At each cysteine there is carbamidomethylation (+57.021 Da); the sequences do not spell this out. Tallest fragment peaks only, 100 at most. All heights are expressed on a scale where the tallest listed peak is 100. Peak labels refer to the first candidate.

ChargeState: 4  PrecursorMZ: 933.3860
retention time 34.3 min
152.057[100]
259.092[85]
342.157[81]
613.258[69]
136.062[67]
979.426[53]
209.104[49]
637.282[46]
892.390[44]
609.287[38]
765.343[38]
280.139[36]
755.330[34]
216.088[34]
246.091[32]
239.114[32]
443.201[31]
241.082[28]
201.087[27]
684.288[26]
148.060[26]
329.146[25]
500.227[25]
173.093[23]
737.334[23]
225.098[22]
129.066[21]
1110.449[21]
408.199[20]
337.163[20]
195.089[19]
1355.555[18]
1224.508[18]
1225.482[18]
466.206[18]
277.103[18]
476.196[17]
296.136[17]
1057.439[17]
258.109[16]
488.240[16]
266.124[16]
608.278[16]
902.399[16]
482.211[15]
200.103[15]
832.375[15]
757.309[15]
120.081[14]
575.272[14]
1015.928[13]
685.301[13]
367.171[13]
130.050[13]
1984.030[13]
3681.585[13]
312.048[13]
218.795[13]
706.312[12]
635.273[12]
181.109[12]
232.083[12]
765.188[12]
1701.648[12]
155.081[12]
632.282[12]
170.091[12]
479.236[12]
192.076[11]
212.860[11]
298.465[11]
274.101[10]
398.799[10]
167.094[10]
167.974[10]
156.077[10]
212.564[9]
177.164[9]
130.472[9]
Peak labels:
y(2)-H2O 259.092
b(3) 342.157
y(6) 613.258
y(10) 979.426
internal-AH 209.104
b(6) 637.282
y(9) 892.390
a(6) 609.287
b(8) 765.343
internal-HAA 280.139
y(8) 755.330
internal-MN 246.091
internal-HT 239.114
b(4) 443.201
internal-AE 201.087
y(7) 684.288
y(1) 148.060
internal-AGAE 329.146
b(5) 500.227
internal-AT 173.093
y(8)-H2O 737.334
internal-HS 225.098
internal-GA 129.066
y(11) 1110.449
internal-AHAG 337.163
internal-GH 195.089
y(13) 1355.555
y(12) 1224.508
y(2) 277.103
y(5) 476.196
internal-GHT 296.136
b(21)-NH3^2 1057.439
internal-GAE 258.109
internal-HGA 266.124
b(9) 902.399
b(5)-H2O 482.211
internal-AGA 200.103
imm F 120.081
internal-GAHT 367.171
y(1)-H2O 130.050
internal-AH-CO 181.109
y(16) 1701.648
internal-AT-H2O 155.081
internal-SDA 274.101
internal-GH-CO 167.094
Assignment: FGHTGHGAHTGSNQTEHSDATMNMNMSHAAHAGAEE, probability 99%
Mods: none; Elemental formula: C149H220N52O56S3; Theoretical neutral mass: 3729.5128 Da; Precursor error: +0.6 ppm; Explained intensity: 67%; From protein: Ubiquinol oxidase subunit 2 (cyoA, B4EU46); Species: Proteus mirabilis

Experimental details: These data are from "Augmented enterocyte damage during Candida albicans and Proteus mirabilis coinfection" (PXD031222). The study's record names Candida albicans and Proteus mirabilis HI4320. Recorded for this sample: strain: HI4320; medium: KBM cell culture medium; treatment: none (unconditioned medium); time: 5 h. The proteins underwent trypsin digestion. Measured on Q Exactive HF.